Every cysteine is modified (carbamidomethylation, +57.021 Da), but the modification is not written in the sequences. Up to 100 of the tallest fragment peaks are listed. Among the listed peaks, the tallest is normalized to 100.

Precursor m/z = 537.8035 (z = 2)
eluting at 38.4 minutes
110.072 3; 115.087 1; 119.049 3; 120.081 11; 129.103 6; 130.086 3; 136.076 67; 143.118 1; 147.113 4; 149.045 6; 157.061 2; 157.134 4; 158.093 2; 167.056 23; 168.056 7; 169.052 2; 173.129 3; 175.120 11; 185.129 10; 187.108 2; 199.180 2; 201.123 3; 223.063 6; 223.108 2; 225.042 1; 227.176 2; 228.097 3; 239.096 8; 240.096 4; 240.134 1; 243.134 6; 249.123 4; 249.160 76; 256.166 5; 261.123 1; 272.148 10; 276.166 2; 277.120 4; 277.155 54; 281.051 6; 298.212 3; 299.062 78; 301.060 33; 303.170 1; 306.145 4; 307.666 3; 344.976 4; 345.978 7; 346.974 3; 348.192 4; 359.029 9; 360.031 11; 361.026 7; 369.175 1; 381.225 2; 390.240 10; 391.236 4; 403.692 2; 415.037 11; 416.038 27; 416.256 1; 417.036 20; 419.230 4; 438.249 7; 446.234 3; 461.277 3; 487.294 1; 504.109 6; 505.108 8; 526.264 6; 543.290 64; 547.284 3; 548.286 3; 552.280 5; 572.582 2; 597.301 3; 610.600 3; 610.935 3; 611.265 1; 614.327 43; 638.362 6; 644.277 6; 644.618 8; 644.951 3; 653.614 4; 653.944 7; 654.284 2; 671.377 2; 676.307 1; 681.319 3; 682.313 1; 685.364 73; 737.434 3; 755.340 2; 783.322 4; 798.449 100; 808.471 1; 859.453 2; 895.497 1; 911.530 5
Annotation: 136.076 = immonium Y | 157.134 = internal LA-CO | 158.093 = y1-NH3 | 175.120 = y1 | 185.129 = internal LA | 199.180 = internal LL-CO | 227.176 = internal LL | 240.134 = internal AAP | 249.160 = a2 | 256.166 = internal LAA | 272.148 = y5++ | 277.155 = b2 | 298.212 = internal LLA | 307.666 = y6++ | 369.175 = internal PAAE | 390.240 = b3 | 446.234 = y4 | 461.277 = b4 | 526.264 = y5-NH3 | 543.290 = y5 | 597.301 = y6-NH3 | 614.327 = y6 | 685.364 = y7 | 798.449 = y8 | 911.530 = y9
Best hit: YLLAAPAAER (almost certain, 99%)
Monoisotopic mass: 1073.5869 Da
Precursor mass error: +5.1 ppm
Share of listed intensity explained: 55%
From protein: Docking protein 2 (DOK2, O60496)
Protein positions: 93-102
Protein's organism: Homo sapiens
Order not fixed by the main ion series: A7-E9

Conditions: In terms of species, the sample is from Homo sapiens. Acquired with HCD fragmentation.